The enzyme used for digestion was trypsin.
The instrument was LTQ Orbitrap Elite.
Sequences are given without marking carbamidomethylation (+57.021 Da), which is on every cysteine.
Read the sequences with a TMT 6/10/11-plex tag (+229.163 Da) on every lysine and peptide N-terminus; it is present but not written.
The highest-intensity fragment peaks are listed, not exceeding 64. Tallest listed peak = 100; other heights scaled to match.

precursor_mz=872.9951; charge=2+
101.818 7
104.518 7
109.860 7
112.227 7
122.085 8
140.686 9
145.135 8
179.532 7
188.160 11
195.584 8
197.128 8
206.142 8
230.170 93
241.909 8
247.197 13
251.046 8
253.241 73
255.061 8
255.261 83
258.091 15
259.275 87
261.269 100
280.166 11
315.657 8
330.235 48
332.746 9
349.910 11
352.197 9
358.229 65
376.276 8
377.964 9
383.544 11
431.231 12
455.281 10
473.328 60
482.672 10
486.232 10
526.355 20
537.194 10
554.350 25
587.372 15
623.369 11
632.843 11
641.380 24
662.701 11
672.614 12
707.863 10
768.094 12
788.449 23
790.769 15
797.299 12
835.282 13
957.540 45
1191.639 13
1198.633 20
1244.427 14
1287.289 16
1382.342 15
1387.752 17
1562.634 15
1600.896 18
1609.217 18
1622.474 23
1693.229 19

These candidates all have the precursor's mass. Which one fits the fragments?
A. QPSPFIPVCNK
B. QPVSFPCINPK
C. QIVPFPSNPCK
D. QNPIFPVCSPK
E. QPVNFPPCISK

Choice B (QPVSFPCINPK).

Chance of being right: 99%
Fragment assignments: whole tag = 230.170 | b1+ = 358.229 | y2+ = 473.328 | a1+ = 330.235 | y6+ = 957.540 | b3+ = 554.350 | b4+ = 641.380 | b5+ = 788.449 | a3+ = 526.355 | y10+ = 1387.752 | y3+ = 587.372 | y8+ = 1191.639 | internal-PVSF = 431.231 | b4-H2O+ = 623.369 | b2+ = 455.281 | y1+ = 376.276